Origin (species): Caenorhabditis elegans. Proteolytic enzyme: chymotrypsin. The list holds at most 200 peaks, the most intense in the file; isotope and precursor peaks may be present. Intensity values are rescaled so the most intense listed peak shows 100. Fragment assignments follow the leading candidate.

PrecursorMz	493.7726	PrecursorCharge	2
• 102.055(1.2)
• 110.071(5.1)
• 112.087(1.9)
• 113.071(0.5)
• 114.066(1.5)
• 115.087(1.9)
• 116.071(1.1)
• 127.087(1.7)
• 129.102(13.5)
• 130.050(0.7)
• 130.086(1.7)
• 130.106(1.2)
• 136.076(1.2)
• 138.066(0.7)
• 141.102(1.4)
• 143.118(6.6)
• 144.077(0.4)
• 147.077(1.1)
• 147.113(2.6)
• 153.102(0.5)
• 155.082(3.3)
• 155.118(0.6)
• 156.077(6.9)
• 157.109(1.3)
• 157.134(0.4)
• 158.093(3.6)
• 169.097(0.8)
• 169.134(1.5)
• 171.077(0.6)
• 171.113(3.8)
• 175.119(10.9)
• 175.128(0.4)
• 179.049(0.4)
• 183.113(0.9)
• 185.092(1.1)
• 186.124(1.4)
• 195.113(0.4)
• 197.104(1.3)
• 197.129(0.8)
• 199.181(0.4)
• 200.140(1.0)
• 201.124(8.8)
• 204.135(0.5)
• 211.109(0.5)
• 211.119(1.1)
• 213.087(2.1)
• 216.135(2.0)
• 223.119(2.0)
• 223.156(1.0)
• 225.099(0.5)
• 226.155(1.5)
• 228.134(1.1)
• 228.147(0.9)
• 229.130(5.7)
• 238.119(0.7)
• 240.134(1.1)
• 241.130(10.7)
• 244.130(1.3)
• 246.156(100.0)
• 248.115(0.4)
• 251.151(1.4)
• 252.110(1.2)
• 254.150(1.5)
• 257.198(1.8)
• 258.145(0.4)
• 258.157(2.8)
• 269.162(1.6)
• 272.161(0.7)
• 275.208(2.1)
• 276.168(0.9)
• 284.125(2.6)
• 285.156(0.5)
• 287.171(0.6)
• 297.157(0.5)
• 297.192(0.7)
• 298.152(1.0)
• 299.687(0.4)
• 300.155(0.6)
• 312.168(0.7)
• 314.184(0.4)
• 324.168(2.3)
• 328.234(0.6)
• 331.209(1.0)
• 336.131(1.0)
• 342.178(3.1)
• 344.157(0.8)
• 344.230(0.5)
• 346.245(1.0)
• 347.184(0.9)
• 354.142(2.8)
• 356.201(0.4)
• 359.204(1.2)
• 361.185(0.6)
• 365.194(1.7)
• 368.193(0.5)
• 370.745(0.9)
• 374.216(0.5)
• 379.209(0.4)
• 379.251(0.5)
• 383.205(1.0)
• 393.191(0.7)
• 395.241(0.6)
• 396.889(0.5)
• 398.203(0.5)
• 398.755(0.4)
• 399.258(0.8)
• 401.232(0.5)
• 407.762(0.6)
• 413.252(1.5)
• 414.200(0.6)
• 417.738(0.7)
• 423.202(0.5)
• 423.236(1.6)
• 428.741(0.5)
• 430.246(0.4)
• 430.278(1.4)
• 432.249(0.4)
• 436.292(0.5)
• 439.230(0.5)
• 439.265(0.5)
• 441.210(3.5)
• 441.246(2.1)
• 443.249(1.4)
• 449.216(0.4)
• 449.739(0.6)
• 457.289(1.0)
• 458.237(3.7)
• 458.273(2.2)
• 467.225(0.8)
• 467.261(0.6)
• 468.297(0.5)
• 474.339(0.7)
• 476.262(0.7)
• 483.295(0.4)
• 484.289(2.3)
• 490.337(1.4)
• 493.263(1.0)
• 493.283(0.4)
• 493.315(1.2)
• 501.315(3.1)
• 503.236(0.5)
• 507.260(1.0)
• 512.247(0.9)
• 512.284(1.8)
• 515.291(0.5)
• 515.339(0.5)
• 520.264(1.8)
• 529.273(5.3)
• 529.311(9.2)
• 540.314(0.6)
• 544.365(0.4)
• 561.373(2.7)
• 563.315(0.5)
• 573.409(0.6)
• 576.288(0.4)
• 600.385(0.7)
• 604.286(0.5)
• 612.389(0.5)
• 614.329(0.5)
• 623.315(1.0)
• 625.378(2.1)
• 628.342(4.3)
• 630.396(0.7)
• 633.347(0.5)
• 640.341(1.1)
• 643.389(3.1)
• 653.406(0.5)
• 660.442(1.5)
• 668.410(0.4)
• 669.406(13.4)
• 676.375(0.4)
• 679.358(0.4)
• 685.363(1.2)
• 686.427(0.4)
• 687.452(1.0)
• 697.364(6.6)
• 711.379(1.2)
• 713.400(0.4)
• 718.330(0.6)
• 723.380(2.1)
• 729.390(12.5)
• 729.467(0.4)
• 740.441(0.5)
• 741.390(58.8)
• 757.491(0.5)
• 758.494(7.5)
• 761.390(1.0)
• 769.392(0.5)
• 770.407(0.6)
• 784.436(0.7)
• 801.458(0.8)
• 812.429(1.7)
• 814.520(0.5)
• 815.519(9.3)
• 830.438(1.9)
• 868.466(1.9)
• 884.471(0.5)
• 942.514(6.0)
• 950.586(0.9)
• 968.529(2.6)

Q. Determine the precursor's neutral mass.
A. 985.531 Da, obtained as 2 × (m/z − 1.00728).

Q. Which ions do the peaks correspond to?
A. 175.119 y1 +R, 246.156 y2 +A, 361.185 y3 +D, 458.237 y4 +P, 529.273 y5 +A, 628.342 y6 +V, 729.390 y7 +T, 443.249 y8++ +R, 258.157 b2 +TR, 359.204 b3 +T, 458.273 b4 +V, 529.311 b5 +A, 741.390 b7 +PD, 812.429 b8 +A, 157.109 y1-H2O, 158.093 y1-NH3, 228.147 y2-H2O, 229.130 y2-NH3, 344.157 y3-NH3, 441.210 y4-NH3, 512.247 y5-NH3, 711.379 y7-H2O, 868.466 y8-NH3, 241.130 b2-NH3, 342.178 b3-NH3, 441.246 b4-NH3, 512.284 b5-NH3, 723.380 b7-H2O, 398.203 b8-NH3++, 331.209 a3, 430.278 a4, 501.315 a5, 713.400 a7, 784.436 a8, 141.102 AP-CO internal, 143.118 VA-CO internal, 169.097 AP internal, 171.113 VA internal, 183.113 TV-H2O internal, 185.092 PD-CO internal, 201.124 TV internal, 213.087 PD internal, 254.150 TVA-H2O internal, 272.161 TVA internal, 284.125 APD internal, 112.087 R-NH3 immonium

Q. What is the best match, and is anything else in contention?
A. TRTVAPDAR (prob. 0.99)

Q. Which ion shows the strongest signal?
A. m/z 246.156 = y2; the last 2 residues (AR), charge 1+.

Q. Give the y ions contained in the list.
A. y1, y2, y3, y4, y5, y6, y7 and y8.

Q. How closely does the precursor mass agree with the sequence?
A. Expected m/z 493.7725; deviation +0.2 ppm.